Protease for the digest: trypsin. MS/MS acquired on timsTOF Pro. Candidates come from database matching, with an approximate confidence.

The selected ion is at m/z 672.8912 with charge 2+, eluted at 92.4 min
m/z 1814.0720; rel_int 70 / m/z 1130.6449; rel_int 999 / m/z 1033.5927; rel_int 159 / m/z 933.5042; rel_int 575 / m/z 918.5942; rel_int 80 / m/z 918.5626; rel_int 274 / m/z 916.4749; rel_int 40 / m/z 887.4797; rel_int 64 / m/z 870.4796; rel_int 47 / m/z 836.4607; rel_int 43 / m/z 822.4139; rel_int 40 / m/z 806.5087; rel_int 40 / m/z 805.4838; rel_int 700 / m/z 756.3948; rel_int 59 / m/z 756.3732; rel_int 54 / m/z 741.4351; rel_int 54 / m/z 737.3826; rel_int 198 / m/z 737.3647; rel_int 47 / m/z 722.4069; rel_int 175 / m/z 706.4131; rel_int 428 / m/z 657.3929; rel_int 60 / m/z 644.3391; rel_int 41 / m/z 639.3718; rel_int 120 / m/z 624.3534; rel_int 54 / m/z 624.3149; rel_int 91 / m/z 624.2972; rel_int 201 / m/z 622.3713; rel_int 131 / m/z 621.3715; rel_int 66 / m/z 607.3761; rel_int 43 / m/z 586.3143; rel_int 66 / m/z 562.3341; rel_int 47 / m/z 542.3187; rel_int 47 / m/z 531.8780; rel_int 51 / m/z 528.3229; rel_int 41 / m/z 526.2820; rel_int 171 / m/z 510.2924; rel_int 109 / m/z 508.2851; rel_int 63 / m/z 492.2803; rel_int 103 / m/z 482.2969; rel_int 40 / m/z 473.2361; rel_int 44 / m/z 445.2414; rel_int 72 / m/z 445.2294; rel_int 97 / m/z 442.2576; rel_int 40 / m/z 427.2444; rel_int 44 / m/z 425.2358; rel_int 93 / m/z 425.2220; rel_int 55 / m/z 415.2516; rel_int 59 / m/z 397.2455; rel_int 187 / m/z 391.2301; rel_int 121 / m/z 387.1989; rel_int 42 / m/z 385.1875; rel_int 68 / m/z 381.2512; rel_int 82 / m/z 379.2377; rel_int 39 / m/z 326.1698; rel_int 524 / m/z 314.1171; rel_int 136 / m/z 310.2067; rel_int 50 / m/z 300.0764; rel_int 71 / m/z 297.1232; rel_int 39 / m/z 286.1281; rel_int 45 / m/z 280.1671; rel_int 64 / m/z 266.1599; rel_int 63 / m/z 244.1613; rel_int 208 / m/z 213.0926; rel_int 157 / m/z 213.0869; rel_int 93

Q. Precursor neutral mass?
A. By the relation M = (m/z − 1.00728) × 2, M is 1343.768 Da.

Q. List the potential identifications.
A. TLPDLVTLTFPK, near certain

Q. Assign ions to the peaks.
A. PD internal 213.0869, y(2) 244.1613, LPD internal 326.1698, y(3) 391.2301, VTLT internal 415.2516, PDLV internal 425.2358, y(4) 492.2803, b(6)-H2O 621.3715, y(11) 2+ 622.3713, b(6) 639.3718, y(6) 706.4131, b(7)-H2O 722.4069, y(7) 805.4838, y(8) 918.5626, y(9) 1033.5927, y(10) 1130.6449

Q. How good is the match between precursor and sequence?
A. The m/z should be 672.8923 in theory, so the error is -1.6 ppm.

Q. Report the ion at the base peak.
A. Peak at m/z 1130.6449, assigned y(10): the last 10 residues (PDLVTLTFPK), charge 1+.